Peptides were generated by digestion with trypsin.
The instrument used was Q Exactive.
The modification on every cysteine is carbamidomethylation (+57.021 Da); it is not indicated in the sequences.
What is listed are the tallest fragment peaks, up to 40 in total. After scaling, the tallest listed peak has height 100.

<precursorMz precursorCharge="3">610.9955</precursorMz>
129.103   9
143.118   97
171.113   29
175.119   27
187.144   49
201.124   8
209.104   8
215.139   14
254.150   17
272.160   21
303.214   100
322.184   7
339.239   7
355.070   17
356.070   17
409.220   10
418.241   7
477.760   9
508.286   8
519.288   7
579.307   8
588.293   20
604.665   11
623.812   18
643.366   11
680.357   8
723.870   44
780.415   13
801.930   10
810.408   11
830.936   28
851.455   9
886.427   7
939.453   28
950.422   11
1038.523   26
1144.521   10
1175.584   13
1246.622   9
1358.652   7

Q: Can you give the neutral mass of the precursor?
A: 1829.965 Da, the result of (m/z minus 1.00728) times 3.

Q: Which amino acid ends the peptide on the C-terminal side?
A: Arginine (R)

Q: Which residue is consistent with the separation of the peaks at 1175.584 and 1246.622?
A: The gap comes to 71.038. The residue that fits is alanine (A), residue mass 71.037.

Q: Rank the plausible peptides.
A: GITISIAHVEYQTDKR (99%)

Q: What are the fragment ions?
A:
143.118,a(2)
171.113,b(2)
175.119,y(1)
187.144,int. IT-CO
201.124,int. IS
209.104,int. AH
215.139,int. IT
254.150,b(3)-H2O
272.160,b(3)
303.214,y(2)
409.220,int. SIAH
418.241,y(3)
519.288,y(4)
588.293,y(9)^2+
623.812,y(10)^2+
680.357,y(11)^2+
723.870,y(12)^2+
780.415,y(13)^2+
810.408,y(6)
830.936,y(14)^2+
939.453,y(7)
1038.523,y(8)
1175.584,y(9)
1246.622,y(10)

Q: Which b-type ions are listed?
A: b2 and b3.

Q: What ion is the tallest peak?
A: At m/z 303.214 the ion is y(2), which denotes the last 2 residues (KR), charge 1+.